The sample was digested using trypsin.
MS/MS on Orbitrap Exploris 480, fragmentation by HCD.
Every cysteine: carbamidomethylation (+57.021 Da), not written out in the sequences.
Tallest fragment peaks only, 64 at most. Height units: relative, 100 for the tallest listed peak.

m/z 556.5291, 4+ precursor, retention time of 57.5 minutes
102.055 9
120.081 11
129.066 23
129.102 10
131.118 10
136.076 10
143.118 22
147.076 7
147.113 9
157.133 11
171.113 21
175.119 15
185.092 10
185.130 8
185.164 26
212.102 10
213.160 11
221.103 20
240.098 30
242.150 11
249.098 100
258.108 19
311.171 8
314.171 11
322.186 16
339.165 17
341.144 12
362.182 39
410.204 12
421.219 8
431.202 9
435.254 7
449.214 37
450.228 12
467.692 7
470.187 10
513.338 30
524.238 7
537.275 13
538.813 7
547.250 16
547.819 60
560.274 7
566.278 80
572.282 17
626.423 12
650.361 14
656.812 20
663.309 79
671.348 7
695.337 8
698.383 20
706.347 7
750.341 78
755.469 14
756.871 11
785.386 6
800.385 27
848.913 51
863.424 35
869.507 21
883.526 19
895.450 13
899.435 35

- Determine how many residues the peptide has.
  The peptide has 19 residues.

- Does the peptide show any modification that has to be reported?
  No, none to report.

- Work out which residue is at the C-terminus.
  Arginine, i.e. R.

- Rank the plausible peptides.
  EQVAVPSTVHCDHLIQAYR
How sure: 99%

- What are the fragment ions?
  a1+ (102.06) | Imm-Y (136.08) | y1+ (175.12) | b2-H2O+ (240.10) | b2+ (258.11) | b3-H2O+ (339.17) | b4-H2O+ (410.20) | y4+ (537.28) | y14+++ (566.28) | y5+ (650.36) | y10++ (656.81) | y11++ (706.35) | y12++ (756.87) | y13++ (800.39) | y14++ (848.91) | b16-NH3++ (899.44)
Another precursor seems to contribute: QTGAEIPLGVK (2+), giving y1+ (147.11) | y5+ (513.34) | y6+ (626.42) | y7+ (755.47) | y9+ (883.53)